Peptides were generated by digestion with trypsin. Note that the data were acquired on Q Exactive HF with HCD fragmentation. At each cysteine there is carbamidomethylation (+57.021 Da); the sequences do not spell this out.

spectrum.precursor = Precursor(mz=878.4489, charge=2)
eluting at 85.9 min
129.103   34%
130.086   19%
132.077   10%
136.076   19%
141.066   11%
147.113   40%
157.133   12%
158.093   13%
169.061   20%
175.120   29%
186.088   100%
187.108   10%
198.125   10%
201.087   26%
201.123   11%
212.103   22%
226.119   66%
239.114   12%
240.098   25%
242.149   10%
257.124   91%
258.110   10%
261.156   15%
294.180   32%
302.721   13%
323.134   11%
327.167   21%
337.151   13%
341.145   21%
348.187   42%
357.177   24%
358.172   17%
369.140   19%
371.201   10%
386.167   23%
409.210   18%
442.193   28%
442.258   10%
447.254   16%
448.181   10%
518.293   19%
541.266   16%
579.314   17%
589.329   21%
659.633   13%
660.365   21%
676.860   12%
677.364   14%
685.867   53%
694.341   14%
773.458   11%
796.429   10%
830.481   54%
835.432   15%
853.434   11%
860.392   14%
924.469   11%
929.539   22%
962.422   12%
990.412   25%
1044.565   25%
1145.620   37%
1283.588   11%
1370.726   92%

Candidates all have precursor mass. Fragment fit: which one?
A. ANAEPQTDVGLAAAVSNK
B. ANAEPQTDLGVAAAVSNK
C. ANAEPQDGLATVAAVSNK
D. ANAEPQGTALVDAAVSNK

The answer is A. The number of matched b and y ions is 17 for A, 15 for B, 12 for C and 12 for D.

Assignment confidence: confident, 99%
Peak assignments: y1-H2O 129.103, y1-NH3 130.086, y1 147.113, a2 158.093, b2-NH3 169.061, b2 186.088, int(VS) 187.108, int(PQ-CO) 198.125, int(AE) 201.087, int(PQ) 226.119, b3-H2O 239.114, b3-NH3 240.098, int(GLA) 242.149, b3 257.124, y2 261.156, int(PQT) 327.167, y3 348.187, a4 358.172, b4-NH3 369.140, b4 386.167, int(PQTD) 442.193, y4 447.254, y5 518.293, y6 589.329, y7 660.365, y14-H2O²⁺ 676.860, y14-NH3²⁺ 677.364, y14²⁺ 685.867, y8 773.458, y9 830.481, y10 929.539, y11 1044.565, y12 1145.620, y14 1370.726